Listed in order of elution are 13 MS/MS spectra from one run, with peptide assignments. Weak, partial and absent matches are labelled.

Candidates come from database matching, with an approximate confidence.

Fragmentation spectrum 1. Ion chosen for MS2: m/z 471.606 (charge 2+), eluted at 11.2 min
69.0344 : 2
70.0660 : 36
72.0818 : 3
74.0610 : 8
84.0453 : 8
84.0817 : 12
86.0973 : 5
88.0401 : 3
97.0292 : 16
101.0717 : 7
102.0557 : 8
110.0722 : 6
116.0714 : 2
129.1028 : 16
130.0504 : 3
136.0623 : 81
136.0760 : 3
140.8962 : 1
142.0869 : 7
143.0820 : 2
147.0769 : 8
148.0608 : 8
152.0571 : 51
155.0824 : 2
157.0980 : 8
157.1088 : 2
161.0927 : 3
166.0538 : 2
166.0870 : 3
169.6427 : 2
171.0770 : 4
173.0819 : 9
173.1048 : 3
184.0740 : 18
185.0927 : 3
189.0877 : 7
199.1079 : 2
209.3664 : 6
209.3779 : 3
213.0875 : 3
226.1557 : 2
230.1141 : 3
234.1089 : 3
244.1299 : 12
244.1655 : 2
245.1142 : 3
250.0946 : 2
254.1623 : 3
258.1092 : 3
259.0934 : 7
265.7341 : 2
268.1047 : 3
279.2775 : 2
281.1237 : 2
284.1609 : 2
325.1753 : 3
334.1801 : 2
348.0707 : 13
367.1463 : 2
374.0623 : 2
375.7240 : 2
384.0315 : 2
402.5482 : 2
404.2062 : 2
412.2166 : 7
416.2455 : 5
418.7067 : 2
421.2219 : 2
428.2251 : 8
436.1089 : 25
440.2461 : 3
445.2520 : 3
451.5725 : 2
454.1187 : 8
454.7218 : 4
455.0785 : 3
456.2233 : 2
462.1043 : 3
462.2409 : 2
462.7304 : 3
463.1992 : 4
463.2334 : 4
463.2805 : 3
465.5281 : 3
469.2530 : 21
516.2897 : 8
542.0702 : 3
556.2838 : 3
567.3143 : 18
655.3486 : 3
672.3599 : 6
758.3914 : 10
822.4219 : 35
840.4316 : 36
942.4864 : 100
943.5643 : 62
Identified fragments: no ion series assigned
Putative IDs: no peptide assigned

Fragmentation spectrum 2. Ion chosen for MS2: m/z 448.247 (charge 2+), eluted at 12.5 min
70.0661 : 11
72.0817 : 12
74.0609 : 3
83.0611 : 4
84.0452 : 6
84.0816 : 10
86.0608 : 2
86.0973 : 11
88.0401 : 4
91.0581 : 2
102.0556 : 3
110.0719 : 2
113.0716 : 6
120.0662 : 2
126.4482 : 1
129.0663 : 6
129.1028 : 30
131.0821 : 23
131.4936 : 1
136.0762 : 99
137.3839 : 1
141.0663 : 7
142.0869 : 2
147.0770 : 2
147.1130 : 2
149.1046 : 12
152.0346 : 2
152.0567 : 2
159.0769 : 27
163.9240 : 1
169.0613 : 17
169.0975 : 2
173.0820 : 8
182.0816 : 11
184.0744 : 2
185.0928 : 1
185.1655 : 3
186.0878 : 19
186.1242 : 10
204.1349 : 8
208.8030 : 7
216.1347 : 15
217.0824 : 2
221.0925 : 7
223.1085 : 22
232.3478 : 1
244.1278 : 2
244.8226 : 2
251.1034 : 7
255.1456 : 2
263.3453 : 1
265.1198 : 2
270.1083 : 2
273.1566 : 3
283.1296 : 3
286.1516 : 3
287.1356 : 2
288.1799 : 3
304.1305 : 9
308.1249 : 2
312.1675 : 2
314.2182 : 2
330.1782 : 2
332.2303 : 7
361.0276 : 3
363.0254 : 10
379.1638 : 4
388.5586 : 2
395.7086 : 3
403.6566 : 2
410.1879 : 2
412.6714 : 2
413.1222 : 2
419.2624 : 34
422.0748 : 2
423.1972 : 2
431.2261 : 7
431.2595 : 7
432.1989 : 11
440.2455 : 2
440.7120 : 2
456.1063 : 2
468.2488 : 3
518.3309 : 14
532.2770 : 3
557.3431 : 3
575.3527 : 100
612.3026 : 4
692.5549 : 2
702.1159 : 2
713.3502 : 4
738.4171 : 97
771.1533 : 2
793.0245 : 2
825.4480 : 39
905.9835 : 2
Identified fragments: no ion series assigned
Putative IDs: not identified
Some peaks fit a peptide that may have been co-isolated: ASYGVSKGK, charge 2, m/z 448.75; its peaks: y1 147.1130, b2 159.0769, y2 204.1349, y3 332.2303, b4 379.1638, y4 419.2624, y5 518.3309, y6 575.3527, y7 738.4171, y8 825.4480

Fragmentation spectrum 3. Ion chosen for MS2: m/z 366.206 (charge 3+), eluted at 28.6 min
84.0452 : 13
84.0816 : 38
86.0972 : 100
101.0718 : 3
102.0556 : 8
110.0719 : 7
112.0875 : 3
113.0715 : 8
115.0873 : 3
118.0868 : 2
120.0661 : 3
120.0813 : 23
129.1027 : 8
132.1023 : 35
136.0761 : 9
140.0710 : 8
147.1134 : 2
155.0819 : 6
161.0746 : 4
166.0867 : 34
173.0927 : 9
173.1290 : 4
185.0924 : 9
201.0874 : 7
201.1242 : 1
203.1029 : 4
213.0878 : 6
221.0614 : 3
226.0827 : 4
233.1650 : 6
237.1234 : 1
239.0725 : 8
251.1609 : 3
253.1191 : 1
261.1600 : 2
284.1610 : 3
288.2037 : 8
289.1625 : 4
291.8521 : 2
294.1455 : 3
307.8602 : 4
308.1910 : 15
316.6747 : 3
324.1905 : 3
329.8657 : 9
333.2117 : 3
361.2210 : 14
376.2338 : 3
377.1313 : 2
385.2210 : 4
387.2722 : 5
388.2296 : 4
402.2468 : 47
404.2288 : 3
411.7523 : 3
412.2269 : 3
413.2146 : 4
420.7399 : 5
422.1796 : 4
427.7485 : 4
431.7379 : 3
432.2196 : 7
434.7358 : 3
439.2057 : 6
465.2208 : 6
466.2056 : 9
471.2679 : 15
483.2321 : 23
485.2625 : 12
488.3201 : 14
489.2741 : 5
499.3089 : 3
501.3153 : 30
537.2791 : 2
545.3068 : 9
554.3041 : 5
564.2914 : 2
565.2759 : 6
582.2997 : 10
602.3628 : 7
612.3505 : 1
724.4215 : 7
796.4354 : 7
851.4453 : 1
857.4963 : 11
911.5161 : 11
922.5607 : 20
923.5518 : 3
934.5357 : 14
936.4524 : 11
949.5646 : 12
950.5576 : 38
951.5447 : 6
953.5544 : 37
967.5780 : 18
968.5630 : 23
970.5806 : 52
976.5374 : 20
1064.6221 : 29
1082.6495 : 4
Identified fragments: no ion series assigned
Putative IDs: unidentified

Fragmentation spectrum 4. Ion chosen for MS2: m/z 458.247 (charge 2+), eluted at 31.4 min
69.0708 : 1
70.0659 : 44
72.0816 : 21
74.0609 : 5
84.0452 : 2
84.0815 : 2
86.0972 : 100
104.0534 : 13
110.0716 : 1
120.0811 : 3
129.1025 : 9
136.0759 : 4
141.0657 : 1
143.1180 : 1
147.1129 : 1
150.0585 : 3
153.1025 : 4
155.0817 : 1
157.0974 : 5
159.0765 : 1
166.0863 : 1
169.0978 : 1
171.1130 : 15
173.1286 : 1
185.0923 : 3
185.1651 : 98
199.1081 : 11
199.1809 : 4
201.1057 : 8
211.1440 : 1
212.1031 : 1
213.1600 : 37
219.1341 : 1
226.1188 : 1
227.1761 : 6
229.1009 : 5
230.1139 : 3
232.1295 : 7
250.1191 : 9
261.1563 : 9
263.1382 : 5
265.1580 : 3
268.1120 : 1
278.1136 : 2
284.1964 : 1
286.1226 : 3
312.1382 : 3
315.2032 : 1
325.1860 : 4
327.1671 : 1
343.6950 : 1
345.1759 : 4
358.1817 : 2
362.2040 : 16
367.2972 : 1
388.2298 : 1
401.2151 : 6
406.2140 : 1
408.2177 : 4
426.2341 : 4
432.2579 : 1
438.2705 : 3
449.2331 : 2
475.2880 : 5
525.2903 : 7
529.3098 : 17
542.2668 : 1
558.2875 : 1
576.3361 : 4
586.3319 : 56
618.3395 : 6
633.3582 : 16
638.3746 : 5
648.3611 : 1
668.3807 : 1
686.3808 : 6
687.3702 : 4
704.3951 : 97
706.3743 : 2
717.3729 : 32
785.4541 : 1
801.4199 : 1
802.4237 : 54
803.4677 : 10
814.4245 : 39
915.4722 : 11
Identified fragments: no ion series assigned
Putative IDs: none found
Some peaks fit a peptide that may have been co-isolated: IVAGTLTNK, charge 2, m/z 458.78; its peaks: y1 147.1129, b2 213.1600, y2 261.1563, b3 284.1964, y3 362.2040, y4 475.2880, y5 576.3361, y6 633.3582, y7 704.3951, y8 803.4677

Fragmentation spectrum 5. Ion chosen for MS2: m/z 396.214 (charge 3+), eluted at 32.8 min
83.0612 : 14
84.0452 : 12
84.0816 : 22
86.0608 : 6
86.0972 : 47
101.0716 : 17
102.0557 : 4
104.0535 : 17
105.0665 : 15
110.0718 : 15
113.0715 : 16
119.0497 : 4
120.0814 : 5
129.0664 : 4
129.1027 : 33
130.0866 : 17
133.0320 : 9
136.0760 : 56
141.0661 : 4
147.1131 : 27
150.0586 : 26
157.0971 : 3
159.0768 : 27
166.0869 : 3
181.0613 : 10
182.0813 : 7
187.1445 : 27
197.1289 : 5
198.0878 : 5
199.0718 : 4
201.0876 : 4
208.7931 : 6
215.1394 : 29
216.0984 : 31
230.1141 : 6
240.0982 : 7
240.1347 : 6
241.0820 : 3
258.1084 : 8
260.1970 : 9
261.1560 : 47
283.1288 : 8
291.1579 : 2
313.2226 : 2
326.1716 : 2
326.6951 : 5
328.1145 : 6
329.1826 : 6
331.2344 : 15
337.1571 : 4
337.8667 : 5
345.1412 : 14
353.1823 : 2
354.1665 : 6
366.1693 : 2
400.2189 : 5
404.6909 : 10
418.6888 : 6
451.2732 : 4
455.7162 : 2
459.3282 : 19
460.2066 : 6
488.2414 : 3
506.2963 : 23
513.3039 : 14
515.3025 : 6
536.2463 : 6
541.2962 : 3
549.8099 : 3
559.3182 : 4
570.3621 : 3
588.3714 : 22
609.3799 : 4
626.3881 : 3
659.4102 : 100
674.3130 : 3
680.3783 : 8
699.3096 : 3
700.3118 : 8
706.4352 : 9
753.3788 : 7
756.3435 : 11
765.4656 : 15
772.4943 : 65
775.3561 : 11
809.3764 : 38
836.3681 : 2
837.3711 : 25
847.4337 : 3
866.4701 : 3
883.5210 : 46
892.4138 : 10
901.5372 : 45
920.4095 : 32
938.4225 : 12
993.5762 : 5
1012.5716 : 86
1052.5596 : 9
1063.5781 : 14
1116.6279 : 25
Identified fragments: no ion series assigned
Putative IDs: none found

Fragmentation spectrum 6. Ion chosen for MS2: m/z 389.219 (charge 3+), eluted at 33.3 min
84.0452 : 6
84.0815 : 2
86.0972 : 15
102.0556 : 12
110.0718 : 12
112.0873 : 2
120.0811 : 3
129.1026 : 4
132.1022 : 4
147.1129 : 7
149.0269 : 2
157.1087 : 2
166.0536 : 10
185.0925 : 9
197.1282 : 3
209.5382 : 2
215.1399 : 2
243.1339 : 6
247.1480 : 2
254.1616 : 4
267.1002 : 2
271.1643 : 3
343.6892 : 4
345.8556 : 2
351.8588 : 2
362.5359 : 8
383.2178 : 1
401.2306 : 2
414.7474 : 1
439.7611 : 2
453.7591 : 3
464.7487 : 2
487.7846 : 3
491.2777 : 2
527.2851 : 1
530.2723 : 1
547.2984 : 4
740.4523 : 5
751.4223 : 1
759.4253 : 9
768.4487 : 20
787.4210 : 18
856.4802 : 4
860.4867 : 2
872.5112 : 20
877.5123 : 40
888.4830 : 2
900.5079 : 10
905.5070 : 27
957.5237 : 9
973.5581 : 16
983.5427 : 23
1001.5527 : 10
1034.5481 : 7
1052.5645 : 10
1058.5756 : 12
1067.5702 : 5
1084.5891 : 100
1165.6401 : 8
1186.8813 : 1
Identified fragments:
132.1022,y1
271.1643,b4^2
768.4487,b6
905.5070,b7
1034.5481,b8
243.1339,y2-18
751.4223,b6-17
888.4830,b7-17
740.4523,a6
877.5123,a7
383.2178,precursor-18^3
1165.6401,precursor
84.0452,immonium E-18
86.0972,immonium L/I
102.0556,immonium E
110.0718,immonium H
112.0873,immonium R-17
Putative IDs: {"RIRDVQHEL": "85%", "something else": "15%"}
Intensity explained: 34% | Residues whose order the peaks leave open: R1-D4, V5-Q6

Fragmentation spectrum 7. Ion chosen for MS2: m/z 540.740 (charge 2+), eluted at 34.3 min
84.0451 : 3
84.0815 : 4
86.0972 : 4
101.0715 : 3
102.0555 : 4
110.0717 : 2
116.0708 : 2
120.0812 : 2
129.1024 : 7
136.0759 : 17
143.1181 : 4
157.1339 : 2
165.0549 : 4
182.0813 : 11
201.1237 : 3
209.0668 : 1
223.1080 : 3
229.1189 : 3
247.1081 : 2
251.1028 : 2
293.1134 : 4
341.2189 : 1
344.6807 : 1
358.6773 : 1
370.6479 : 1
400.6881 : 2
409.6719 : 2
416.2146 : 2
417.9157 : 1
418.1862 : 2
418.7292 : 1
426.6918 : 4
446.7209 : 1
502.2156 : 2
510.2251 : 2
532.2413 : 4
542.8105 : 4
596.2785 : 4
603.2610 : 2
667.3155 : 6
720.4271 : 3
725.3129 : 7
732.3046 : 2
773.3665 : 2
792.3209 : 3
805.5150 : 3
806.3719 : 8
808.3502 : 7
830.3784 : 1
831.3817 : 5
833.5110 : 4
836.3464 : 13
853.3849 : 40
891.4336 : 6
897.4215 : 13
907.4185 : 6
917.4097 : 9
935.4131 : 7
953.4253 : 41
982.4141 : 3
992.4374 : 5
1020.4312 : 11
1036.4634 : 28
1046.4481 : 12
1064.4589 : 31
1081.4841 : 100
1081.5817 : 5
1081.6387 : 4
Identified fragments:
182.0813,y1
596.2785,y6
667.3155,y7
830.3784,y8
917.4097,y9
251.1028,b2
223.1080,a2
136.0759,immonium Y
Putative IDs: {"YSYAGGRGSY": "80%", "something else": "20%"}

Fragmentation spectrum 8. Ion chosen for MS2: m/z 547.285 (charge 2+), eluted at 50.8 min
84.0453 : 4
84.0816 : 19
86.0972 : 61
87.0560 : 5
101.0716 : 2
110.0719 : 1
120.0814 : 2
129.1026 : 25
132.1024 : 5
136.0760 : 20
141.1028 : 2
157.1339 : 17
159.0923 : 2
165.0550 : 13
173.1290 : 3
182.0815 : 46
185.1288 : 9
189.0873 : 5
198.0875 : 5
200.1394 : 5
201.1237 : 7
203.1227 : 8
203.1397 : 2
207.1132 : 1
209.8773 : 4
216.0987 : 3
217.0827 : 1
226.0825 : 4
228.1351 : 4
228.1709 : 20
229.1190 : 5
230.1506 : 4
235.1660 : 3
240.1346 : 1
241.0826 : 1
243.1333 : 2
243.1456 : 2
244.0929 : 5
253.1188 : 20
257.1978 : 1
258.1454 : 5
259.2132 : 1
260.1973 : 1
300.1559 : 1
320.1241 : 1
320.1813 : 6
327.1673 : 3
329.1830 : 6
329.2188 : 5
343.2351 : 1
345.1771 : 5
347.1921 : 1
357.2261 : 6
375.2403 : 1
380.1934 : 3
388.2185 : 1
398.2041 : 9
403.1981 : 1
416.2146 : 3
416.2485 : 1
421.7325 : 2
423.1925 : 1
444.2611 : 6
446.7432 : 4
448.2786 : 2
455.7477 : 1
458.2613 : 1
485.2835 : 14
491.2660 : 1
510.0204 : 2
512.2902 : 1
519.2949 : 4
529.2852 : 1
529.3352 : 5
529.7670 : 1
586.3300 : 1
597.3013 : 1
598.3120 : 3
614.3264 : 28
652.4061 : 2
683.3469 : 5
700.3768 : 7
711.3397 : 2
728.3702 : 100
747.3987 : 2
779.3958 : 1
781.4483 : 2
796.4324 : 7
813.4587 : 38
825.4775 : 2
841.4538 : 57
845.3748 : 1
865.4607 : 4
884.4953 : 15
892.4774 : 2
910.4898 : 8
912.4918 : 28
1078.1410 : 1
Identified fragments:
182.0815,y1
253.1188,y2
357.2261,b3
485.2835,b4
243.1456,b4^2
614.3264,b5
728.3702,b6
841.4538,b7
912.4918,b8
597.3013,b5-17
711.3397,b6-17
586.3300,a5
700.3768,a6
813.4587,a7
884.4953,a8
157.1339,int(IA-28)
173.1290,int(SL-28)
185.1288,int(IA)
200.1394,int(NI-28)
201.1237,int(SL)
216.0987,int(EN-28)
226.0825,int(EN-18)
228.1351,int(NI)
244.0929,int(EN)
329.1830,int(SLQ)
84.0453,immonium E-18
86.0972,immonium L/I
87.0560,immonium N
101.0716,immonium Q
136.0760,immonium Y
Putative IDs: {"RSLQENIAY": "95%"}
Intensity explained: 67% | Residues whose order the peaks leave open: R1-L3

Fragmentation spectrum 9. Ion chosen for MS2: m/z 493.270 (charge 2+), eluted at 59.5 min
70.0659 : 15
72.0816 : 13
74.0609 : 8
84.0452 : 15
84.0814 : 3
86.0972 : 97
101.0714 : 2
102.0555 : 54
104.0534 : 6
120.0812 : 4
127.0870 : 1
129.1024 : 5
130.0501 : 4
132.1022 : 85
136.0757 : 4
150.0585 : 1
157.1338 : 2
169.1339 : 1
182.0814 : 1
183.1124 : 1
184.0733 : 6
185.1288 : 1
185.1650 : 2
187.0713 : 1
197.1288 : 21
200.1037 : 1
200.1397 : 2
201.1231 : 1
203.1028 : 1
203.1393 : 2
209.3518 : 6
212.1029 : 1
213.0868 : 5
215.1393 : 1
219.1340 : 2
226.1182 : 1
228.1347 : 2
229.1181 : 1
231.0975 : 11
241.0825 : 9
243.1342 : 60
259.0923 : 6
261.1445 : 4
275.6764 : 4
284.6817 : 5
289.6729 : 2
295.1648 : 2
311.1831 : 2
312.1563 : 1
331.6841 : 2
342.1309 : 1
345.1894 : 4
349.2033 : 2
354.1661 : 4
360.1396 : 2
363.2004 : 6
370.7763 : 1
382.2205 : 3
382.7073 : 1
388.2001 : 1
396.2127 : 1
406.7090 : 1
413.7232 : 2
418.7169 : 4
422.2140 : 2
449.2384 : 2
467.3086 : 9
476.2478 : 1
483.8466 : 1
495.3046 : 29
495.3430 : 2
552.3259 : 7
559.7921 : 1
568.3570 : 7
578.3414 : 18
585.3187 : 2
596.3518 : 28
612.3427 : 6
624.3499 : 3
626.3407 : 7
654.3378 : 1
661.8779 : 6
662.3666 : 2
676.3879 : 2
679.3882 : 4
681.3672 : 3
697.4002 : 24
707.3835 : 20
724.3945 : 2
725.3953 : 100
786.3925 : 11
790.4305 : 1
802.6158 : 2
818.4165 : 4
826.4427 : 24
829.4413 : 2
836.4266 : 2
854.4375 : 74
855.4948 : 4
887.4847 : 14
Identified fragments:
132.1022,y1
261.1445,y2
311.1831,b3
382.2205,b4
495.3046,b5
596.3518,b6
725.3953,b7
363.2004,b7^2
854.4375,b8
243.1342,y2-18
578.3414,b6-18
289.6729,b6-18^2
707.3835,b7-18
836.4266,b8-18
418.7169,b8-18^2
127.0870,a2
467.3086,a5
568.3570,a6
697.4002,a7
826.4427,a8
157.1338,int(AL-28)
185.1288,int(AL)
197.1288,int(LT-18)
203.1028,int(TE-28)
213.0868,int(TE-18)
215.1393,int(LT)
231.0975,int(TE)
241.0825,int(EE-18)
259.0923,int(EE)
342.1309,int(TEE-18)
360.1396,int(TEE)
70.0659,immonium P
74.0609,immonium T
84.0452,immonium E-18
86.0972,immonium L/I
102.0555,immonium E
Putative IDs: {"GPRALTEEL": "95%"}
Intensity explained: 79% | Residues whose order the peaks leave open: G1-R3

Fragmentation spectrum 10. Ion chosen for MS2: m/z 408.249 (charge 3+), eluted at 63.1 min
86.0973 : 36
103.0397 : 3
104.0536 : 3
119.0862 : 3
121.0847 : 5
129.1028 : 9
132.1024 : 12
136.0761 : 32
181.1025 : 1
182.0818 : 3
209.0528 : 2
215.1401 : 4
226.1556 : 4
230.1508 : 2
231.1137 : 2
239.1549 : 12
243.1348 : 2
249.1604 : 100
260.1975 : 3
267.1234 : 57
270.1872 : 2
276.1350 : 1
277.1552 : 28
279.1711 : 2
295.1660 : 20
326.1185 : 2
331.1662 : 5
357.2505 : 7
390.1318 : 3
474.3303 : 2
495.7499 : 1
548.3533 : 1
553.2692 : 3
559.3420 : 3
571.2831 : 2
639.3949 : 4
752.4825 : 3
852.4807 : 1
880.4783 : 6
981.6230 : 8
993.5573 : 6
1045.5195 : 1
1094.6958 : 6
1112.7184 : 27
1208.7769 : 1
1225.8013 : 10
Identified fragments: no ion series assigned
Putative IDs: no peptide assigned

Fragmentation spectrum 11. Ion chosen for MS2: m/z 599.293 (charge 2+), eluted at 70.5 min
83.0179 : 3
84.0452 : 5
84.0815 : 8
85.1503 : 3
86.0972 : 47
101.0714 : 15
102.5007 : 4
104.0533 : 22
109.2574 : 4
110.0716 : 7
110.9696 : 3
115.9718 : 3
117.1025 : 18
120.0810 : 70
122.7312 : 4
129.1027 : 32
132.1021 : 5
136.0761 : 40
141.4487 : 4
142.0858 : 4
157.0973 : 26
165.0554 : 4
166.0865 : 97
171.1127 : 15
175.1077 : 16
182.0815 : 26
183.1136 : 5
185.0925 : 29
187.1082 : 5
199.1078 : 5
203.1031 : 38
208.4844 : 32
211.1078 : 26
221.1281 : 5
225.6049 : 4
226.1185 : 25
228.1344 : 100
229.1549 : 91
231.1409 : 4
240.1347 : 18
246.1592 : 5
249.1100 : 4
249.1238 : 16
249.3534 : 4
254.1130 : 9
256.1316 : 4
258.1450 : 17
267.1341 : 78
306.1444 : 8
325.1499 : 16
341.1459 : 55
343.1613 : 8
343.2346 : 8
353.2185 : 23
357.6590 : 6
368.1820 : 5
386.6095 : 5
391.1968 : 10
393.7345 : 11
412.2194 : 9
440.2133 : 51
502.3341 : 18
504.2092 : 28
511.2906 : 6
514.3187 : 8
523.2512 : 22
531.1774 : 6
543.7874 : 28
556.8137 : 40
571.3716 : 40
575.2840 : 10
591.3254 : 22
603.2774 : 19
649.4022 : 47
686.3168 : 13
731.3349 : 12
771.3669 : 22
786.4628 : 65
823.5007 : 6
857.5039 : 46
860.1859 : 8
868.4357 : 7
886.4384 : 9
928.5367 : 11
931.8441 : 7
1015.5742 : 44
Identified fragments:
166.0865,y1
267.1341,y2
368.1820,y3
228.1344,b2
391.1968,b3
731.3349,b6
249.1238,y2-18
211.1078,b2-17
341.1459,int(PQD)
343.1613,int(QDV)
440.2133,int(PQDV)
504.2092,int(YPQD)
84.0452,immonium Q-17
101.0714,immonium Q
120.0810,immonium F
136.0761,immonium Y
Putative IDs: {"VQYPQDVTTF": "95%"}
Intensity explained: 35% | Residues whose order the peaks leave open: V1-Q2, P4-D6

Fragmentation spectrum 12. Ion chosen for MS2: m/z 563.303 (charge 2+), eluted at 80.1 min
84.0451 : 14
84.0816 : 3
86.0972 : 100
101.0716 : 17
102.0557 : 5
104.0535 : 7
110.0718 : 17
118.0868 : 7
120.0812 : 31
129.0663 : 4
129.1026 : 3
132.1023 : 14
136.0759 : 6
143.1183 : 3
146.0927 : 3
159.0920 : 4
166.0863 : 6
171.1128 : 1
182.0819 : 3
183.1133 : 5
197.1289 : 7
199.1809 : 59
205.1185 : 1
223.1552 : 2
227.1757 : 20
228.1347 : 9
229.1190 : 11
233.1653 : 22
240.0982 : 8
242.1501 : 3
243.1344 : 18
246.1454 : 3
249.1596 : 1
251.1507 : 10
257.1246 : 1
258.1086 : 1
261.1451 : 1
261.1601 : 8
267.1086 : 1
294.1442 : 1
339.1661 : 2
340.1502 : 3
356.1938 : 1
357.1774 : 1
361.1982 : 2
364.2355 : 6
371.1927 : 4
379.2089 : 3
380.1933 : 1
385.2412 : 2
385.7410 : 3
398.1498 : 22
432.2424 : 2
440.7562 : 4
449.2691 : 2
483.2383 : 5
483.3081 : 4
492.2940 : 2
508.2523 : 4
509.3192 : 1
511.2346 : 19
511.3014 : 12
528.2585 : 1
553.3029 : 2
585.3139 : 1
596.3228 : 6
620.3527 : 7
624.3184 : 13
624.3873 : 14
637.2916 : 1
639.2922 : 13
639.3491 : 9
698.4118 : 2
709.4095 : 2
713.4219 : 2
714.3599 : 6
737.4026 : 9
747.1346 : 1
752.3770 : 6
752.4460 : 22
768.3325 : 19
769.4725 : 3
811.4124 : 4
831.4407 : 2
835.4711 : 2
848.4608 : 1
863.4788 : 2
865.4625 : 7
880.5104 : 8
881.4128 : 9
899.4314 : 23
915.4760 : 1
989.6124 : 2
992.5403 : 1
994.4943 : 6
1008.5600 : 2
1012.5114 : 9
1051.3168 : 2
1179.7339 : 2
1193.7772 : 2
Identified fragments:
132.1023,y1
261.1451,y2
639.3491,y5
899.4314,y7
1012.5114,y8
227.1757,b2
624.3184,b5
737.4026,b6
865.4625,b7
243.1344,y2-18
371.1927,y3-18
881.4128,y7-18
199.1809,a2
596.3228,a5
709.4095,a6
223.1552,int(HI-28)
240.0982,int(QE-18)
242.1501,int(IQ)
251.1507,int(HI)
258.1086,int(QE)
267.1086,int(EH)
379.2089,int(HIQ)
380.1933,int(EHI)
398.1498,int(MEH)
508.2523,int(EHIQ)
511.2346,int(LMEH)
84.0451,immonium E-18
86.0972,immonium L/I
101.0716,immonium Q
102.0557,immonium E
104.0535,immonium M
110.0718,immonium H
Putative IDs: {"LLMEHIQEI": "98%"}
Intensity explained: 57% | Residues whose order the peaks leave open: M3-E4

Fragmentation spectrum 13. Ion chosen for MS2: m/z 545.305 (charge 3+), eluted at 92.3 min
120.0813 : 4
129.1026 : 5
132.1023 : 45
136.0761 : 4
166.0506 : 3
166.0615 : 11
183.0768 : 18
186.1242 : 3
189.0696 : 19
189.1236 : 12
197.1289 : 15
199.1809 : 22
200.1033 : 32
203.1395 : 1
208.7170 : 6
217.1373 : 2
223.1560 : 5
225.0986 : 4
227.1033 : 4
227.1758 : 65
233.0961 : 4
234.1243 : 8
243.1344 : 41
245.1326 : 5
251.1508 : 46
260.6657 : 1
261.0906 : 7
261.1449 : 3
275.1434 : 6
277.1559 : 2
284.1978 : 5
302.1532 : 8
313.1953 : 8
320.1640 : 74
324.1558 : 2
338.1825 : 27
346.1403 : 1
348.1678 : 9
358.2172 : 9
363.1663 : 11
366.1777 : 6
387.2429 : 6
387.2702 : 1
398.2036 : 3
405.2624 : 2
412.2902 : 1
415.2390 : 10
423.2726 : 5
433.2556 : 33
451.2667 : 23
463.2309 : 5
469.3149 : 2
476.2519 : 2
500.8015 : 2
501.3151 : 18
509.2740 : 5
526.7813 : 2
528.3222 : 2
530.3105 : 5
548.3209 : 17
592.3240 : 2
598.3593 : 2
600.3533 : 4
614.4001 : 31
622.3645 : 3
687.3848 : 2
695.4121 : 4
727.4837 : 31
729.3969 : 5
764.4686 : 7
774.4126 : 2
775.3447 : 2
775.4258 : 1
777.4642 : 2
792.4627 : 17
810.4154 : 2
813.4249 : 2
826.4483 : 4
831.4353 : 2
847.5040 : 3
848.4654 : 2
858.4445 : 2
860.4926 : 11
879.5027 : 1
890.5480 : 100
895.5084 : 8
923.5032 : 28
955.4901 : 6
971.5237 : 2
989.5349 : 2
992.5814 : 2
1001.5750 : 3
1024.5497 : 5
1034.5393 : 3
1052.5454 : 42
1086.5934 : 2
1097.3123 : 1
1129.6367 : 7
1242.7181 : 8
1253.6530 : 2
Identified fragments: no ion series assigned
Putative IDs: unidentified

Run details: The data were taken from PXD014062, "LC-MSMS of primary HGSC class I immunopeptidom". The biological source of the sample is Homo sapiens. Conditions of this sample: material: ovarian tumor tissue; clinical group: high-grade serous ovarian carcinoma; extract: MHC class I immunoprecipitated peptides (W6/32). Which protease was used? None; the peptides were measured undigested. Instrument for these spectra: Q Exactive HF.